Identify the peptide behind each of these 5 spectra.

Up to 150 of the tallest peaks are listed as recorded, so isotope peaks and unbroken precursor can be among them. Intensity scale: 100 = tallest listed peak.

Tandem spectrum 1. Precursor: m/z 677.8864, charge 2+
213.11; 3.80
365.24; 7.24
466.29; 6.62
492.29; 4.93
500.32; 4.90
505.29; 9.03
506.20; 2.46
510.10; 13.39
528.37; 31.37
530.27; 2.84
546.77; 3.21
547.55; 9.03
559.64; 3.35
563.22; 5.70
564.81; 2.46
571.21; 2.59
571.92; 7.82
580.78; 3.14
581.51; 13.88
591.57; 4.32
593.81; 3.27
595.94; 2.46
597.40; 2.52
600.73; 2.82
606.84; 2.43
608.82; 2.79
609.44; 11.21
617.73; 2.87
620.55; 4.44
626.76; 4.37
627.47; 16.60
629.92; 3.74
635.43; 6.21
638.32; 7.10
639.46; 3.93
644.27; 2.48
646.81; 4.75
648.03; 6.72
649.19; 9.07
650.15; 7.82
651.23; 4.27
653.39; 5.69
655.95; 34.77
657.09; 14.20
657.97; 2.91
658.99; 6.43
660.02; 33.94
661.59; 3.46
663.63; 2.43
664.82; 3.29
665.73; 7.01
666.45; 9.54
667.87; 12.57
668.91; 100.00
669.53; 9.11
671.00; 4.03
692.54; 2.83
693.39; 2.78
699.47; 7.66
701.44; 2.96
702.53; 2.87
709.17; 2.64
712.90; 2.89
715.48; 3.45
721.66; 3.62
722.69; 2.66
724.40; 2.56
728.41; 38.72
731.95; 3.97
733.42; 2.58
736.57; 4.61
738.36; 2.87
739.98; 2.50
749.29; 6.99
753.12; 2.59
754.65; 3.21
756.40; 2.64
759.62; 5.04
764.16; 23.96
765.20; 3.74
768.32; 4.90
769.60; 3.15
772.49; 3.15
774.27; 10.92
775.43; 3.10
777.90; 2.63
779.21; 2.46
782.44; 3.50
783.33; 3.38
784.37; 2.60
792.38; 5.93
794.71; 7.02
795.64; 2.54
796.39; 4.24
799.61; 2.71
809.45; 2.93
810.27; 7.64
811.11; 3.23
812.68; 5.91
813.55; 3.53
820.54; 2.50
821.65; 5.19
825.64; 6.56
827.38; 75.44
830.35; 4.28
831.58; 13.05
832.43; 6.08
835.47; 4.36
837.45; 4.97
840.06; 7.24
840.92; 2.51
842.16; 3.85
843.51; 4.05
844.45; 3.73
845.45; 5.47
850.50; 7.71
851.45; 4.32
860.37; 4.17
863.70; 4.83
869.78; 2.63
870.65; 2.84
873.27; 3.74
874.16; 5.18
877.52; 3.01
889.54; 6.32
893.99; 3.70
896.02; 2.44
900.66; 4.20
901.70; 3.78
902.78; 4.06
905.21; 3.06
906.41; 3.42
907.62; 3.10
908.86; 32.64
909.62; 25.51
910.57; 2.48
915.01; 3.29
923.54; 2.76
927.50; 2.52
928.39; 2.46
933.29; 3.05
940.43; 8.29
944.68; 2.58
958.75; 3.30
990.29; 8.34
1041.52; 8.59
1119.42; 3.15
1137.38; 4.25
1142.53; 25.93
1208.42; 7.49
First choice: VLTTLVFDTFAK
Estimated probability: 99%
Next best: none
Residues whose order the peaks leave open: V1-L2, F10-K12
Identified fragments: 213.11 -> b2 | 365.24 -> y3 | 466.29 -> y4 | 500.32 -> a5 | 510.10 -> b5-18 | 528.37 -> b5 | 581.51 -> y5 | 609.44 -> b6-18 | 627.47 -> b6 | 668.91 -> prec-18^2 | 728.41 -> y6 | 756.40 -> b7-18 | 774.27 -> b7 | 775.43 -> b7 M+1 | 827.38 -> y7 | 889.54 -> b8 | 940.43 -> y8 | 990.29 -> b9 | 1041.52 -> y9 | 1142.53 -> y10

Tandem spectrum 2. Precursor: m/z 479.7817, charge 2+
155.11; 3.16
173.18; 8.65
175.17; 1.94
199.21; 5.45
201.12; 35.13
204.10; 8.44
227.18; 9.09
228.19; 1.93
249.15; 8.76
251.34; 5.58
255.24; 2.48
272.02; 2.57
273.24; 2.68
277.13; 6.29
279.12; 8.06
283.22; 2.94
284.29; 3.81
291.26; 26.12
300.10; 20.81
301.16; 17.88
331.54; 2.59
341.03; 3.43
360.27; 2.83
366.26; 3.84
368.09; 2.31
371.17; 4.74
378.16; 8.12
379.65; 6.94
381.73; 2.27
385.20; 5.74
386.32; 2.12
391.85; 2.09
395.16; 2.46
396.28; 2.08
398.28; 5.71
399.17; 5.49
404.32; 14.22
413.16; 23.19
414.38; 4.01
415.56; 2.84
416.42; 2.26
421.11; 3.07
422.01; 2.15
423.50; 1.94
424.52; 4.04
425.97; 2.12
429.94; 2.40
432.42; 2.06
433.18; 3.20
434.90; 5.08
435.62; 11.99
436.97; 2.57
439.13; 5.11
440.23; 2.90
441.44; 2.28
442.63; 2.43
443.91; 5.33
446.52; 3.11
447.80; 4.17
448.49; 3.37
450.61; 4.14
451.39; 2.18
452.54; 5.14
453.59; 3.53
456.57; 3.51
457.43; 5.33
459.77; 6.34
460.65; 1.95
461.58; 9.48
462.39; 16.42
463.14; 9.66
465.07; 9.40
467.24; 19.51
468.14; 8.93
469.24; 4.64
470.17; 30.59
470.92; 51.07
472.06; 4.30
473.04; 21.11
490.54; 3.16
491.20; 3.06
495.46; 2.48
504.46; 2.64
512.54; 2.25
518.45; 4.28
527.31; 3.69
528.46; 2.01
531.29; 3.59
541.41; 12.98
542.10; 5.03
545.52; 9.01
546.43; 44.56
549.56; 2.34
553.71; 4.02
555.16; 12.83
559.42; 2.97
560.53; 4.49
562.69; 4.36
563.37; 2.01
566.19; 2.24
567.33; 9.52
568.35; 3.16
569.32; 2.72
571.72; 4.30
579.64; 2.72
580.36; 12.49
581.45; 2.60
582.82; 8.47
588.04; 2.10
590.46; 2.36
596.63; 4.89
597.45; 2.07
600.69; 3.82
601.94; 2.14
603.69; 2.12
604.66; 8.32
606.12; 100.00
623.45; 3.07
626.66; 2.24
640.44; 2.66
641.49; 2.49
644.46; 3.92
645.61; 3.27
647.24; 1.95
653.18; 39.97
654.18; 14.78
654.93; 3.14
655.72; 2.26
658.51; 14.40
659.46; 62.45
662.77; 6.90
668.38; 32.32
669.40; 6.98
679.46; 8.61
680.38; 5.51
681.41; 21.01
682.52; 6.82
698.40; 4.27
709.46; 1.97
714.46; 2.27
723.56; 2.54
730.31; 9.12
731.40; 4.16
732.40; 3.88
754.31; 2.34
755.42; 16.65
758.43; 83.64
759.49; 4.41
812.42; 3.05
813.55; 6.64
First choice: AEVIAALSGK
Estimated probability: 99%
Next best: none
Residues whose order the peaks leave open: A1-E2
Identified fragments: 173.18 -> a2 | 201.12 -> b2 | 204.10 -> y2 | 291.26 -> y3 | 300.10 -> b3 | 404.32 -> y4 | 413.16 -> b4 | 470.92 -> prec-18^2 | 546.43 -> y6 | 555.16 -> b6 | 659.46 -> y7 | 668.38 -> b7 | 669.40 -> b7 M+1 | 755.42 -> b8 | 758.43 -> y8 | 759.49 -> y8 M+1 | 812.42 -> b9

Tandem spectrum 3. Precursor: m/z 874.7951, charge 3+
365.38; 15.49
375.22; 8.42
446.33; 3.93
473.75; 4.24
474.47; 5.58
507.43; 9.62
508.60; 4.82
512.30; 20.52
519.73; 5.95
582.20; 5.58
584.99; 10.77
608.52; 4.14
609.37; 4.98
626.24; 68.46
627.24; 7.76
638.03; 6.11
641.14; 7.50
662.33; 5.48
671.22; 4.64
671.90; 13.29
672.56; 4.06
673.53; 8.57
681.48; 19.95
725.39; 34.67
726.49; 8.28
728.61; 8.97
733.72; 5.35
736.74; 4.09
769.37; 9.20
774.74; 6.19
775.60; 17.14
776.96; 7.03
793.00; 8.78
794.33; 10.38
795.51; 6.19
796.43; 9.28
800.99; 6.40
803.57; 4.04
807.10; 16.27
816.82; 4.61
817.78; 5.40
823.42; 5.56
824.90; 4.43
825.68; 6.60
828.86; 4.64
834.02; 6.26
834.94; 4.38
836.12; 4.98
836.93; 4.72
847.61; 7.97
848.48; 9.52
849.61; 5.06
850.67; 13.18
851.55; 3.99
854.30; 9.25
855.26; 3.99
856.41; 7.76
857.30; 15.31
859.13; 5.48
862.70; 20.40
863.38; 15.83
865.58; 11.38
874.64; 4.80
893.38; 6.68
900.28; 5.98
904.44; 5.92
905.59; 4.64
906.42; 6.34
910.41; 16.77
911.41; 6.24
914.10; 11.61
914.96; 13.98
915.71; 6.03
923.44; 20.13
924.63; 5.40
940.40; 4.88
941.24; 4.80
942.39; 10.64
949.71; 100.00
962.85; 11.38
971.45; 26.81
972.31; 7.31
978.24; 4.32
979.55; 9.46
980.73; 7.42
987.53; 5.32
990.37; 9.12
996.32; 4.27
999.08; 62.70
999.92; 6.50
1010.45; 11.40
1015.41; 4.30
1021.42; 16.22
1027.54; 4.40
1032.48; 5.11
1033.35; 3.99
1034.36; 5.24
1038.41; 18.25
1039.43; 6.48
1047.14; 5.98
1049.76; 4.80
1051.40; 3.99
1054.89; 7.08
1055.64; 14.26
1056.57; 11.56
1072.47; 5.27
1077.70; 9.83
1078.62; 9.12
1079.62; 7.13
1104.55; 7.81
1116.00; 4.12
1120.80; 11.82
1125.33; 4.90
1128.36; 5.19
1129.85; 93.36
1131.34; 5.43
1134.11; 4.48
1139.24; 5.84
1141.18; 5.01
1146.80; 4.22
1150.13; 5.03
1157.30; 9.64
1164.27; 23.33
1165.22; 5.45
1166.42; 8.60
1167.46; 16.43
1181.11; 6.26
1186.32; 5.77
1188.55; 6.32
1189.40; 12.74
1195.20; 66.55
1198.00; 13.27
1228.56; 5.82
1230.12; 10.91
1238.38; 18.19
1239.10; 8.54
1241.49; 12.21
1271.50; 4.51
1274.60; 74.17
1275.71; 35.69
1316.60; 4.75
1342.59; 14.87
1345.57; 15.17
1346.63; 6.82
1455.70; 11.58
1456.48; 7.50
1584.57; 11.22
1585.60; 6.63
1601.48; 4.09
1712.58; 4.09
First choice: VQGALLVLESFNALEQNAVNFMSK
Estimated probability: 99%
Next best: none
Residues whose order the peaks leave open: V1-Q2, G3-A4, F11-A13
Identified fragments: 365.38 -> y3 | 512.30 -> y4 | 582.20 -> b6 | 626.24 -> y5 | 627.24 -> y5 M+1 | 671.90 -> b13^2 | 681.48 -> b7 | 725.39 -> y6 | 726.49 -> y6 M+1 | 728.61 -> b14^2 | 793.00 -> b15^2 | 794.33 -> b8 | 795.51 -> b8 M+1 | 796.43 -> y7 | 807.10 -> y14^2 | 850.67 -> y15^2 | 857.30 -> b16^2 | 910.41 -> y8 | 911.41 -> y8 M+1 | 914.10 -> b17^2 | 914.96 -> y16^2 | 923.44 -> b9 | 924.63 -> b9 M+1 | 949.71 -> b18^2 | 971.45 -> y17^2 | 999.08 -> b19^2 | 1010.45 -> b10 | 1021.42 -> y9-17 or y18^2 | 1038.41 -> y9 | 1039.43 -> y9 M+1 | 1077.70 -> y19^2 | 1120.80 -> b21-18^2 | 1129.85 -> b21^2 | 1134.11 -> y20^2 | 1167.46 -> y10 | 1195.20 -> b22^2 | 1198.00 -> y22^2 | 1239.10 -> b23^2 | 1342.59 -> b13 | 1455.70 -> b14

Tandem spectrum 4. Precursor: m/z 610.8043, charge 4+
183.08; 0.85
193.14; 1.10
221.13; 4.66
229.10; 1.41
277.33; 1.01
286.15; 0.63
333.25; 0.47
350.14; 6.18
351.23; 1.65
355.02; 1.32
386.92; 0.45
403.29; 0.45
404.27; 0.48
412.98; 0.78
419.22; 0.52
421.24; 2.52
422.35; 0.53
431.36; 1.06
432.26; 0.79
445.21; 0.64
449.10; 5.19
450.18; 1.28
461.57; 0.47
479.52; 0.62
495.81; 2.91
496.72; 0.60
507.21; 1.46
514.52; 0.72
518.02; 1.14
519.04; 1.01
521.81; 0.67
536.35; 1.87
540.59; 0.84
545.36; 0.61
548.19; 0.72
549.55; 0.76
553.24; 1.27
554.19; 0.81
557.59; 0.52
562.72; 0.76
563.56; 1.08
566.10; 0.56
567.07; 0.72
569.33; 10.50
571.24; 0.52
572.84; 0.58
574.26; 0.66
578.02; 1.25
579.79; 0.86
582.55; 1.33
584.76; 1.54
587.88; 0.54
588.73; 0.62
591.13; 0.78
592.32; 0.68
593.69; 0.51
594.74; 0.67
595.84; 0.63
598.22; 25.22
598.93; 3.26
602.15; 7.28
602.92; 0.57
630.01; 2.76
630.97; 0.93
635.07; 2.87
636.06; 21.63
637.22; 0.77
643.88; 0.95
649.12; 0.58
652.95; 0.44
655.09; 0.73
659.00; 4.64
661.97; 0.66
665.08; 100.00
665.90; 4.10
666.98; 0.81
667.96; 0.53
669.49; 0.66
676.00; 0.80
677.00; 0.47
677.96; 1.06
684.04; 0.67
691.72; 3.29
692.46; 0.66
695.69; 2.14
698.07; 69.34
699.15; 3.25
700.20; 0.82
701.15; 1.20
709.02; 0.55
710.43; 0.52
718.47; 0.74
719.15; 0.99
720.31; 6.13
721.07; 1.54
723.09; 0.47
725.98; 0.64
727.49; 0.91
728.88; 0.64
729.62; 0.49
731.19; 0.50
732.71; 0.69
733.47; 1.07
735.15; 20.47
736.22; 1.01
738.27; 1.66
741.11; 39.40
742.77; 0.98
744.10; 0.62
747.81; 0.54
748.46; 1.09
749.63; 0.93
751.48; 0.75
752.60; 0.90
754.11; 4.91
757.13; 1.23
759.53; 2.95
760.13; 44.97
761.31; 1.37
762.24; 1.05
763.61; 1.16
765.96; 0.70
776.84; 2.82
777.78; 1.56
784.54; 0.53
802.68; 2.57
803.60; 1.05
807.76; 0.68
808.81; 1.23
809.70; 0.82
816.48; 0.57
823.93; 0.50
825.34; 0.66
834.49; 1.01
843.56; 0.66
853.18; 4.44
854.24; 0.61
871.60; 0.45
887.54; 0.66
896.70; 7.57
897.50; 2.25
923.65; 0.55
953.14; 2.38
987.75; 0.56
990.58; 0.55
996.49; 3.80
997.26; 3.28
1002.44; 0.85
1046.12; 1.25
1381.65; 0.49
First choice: YGEVSLSGEHIYDRPFLWGSK
Estimated probability: 99%
Next best: none
Residues whose order the peaks leave open: Y1-G2, G8-E9, H10-I11, Y12-D13, R14-K21
Identified fragments: 221.13 -> b2 | 350.14 -> b3 | 351.23 -> b3 M+1 | 421.24 -> a4 | 449.10 -> b4 | 450.18 -> b4 M+1 | 495.81 -> y8^2 | 569.33 -> y14^3 | 598.22 -> y15^3 | 635.07 -> y10^2 | 636.06 -> y16^3 | 665.08 -> y17^3 | 698.07 -> y18^3 | 720.31 -> y6-17 | 735.15 -> y19-18^3 or y19-17^3 | 741.11 -> y19^3 | 760.13 -> y12^2 | 853.18 -> y14^2 | 896.70 -> y15^2 | 953.14 -> y16^2 | 996.49 -> y17^2

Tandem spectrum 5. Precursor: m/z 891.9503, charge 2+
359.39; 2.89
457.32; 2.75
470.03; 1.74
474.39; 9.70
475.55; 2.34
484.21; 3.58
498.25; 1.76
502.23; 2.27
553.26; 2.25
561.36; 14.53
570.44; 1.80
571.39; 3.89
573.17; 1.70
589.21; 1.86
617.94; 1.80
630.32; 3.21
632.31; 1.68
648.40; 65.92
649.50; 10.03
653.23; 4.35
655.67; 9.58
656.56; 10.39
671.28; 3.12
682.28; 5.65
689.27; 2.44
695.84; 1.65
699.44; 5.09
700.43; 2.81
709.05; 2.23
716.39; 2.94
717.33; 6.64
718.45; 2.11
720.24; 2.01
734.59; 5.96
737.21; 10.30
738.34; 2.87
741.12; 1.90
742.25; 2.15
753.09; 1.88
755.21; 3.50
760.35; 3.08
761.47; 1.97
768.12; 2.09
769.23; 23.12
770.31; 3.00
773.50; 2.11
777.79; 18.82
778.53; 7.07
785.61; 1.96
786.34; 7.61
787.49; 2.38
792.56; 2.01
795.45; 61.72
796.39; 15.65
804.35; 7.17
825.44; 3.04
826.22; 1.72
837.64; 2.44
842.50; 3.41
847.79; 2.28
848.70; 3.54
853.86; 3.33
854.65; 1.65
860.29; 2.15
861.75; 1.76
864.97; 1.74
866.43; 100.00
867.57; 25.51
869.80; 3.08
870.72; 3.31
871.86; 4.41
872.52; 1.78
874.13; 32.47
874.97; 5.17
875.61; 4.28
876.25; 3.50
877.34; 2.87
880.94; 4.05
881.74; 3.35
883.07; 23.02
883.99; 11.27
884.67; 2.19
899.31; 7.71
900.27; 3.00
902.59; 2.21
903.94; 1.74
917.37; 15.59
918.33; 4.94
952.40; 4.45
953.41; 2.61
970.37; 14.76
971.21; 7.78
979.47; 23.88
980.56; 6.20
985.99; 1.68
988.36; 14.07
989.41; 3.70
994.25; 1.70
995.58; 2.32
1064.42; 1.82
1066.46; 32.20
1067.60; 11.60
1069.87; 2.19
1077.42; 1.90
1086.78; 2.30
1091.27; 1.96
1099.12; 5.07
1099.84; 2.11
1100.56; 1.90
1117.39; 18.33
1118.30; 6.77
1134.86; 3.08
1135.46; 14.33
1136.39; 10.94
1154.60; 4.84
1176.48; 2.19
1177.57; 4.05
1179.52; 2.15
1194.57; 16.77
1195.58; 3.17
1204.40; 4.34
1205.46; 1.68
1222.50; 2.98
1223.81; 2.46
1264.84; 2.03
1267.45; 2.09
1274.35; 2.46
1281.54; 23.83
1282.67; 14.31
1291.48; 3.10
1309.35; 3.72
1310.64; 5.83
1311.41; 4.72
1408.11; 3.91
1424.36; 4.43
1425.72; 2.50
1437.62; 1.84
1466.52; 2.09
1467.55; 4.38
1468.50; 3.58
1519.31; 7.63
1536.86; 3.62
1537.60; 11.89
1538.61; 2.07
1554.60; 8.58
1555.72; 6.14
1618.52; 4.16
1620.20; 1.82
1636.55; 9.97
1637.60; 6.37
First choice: VESWSQSIAFSSDIVK
Estimated probability: 99%
Next best: none
Residues whose order the peaks leave open: V1-E2, S3-W4, D13-I14, V15-K16
Identified fragments: 474.39 -> y4 | 475.55 -> y4 M+1 | 484.21 -> b4-18 | 502.23 -> b4 | 561.36 -> y5 | 589.21 -> b5 | 630.32 -> y6-18 | 648.40 -> y6 | 649.50 -> y6 M+1 | 689.27 -> a6 | 717.33 -> b6 | 718.45 -> b6 M+1 | 777.79 -> y14^2 | 786.34 -> b7-18 | 787.49 -> b7-18 M+1 | 795.45 -> y7 | 796.39 -> y7 M+1 | 804.35 -> b7 | 866.43 -> y8 | 867.57 -> y8 M+1 | 883.07 -> prec-18^2 | 899.31 -> b8-18 | 917.37 -> b8 | 918.33 -> b8 M+1 | 970.37 -> b9-18 | 971.21 -> b9-18 M+1 | 979.47 -> y9 | 980.56 -> y9 M+1 | 988.36 -> b9 | 989.41 -> b9 M+1 | 1066.46 -> y10 | 1067.60 -> y10 M+1 | 1117.39 -> b10-18 | 1118.30 -> b10-18 M+1 | 1135.46 -> b10 | 1136.39 -> b10 M+1 | 1177.57 -> y11-17 | 1194.57 -> y11 | 1195.58 -> y11 M+1 | 1204.40 -> b11-18 | 1222.50 -> b11 | 1281.54 -> y12 | 1282.67 -> y12 M+1 | 1291.48 -> b12-18 | 1537.60 -> b14 | 1538.61 -> b14 M+1 | 1554.60 -> y14 | 1555.72 -> y14 M+1

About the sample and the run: The study covers Bathymodiolus thermophilus and Bathymodiolus azoricus. Sample details: material: gill tissue. The peptides come from proteins digested with trypsin. The fragment scans are low resolution (about ±0.5 m/z).